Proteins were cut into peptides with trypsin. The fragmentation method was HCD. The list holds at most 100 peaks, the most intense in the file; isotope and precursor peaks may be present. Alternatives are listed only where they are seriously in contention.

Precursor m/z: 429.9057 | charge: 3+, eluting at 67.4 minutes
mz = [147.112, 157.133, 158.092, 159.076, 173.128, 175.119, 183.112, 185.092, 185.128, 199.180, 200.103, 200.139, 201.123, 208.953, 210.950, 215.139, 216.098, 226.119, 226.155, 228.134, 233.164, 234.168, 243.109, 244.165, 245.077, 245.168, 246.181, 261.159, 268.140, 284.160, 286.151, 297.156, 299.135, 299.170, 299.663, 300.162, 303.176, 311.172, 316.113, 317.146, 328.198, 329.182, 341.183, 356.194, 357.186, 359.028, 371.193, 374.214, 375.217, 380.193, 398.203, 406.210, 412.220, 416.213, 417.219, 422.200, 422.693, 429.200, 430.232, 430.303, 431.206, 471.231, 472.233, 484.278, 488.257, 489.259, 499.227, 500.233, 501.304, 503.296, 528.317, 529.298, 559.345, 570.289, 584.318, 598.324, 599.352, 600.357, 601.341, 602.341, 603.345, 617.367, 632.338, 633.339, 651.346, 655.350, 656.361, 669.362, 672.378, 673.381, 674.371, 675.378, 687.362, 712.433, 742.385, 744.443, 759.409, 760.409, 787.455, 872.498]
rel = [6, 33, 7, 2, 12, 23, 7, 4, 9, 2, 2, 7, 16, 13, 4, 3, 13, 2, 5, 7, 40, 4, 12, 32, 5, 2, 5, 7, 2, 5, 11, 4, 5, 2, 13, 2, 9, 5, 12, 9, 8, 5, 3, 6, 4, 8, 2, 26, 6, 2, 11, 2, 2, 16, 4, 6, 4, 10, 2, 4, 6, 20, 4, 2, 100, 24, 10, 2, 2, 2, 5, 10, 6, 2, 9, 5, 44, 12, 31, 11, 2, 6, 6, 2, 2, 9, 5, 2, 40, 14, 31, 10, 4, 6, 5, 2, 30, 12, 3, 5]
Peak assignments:
175.119	y1
303.176	y2
374.214	y3
488.257	y4
601.341	y5
672.378	y6
759.409	y7
872.498	y8
201.123	b2
416.213	b4
529.298	b5
687.362	b7
158.092	y1-NH3
286.151	y2-NH3
357.186	y3-NH3
471.231	y4-NH3
584.318	y5-NH3
655.350	y6-NH3
742.385	y7-NH3
183.112	b2-H2O
284.160	b3-H2O
398.203	b4-H2O
598.324	b6-H2O
669.362	b7-H2O
173.128	a2
501.304	a5
159.076	internal SA
200.103	internal AQ
200.139	internal NI-CO
216.098	internal TN
228.134	internal NI
299.135	internal TTN-H2O
299.170	internal ALN
311.172	internal TNI-H2O
317.146	internal TTN
329.182	internal TNI
430.232	internal TTNI
375.217	y3 isotope
417.219	b4 isotope
472.233	y4-NH3 isotope
489.259	y4 isotope
602.341	y5 isotope
603.345	y5 2nd isotope
673.381	y6 isotope
760.409	y7 isotope
Potential peptides:
1. VTTNISALNAQR - 0.50
2. VTTNISAINAQR - 0.50
I/L variants: identical fragment masses.
Probably mixed in: ALDEALVK [z=2] - y1 147.112, b2 185.128, y2 246.181, b4 429.200, y4 430.303, b5 500.233, y5 559.345, y6 674.371, y7 787.455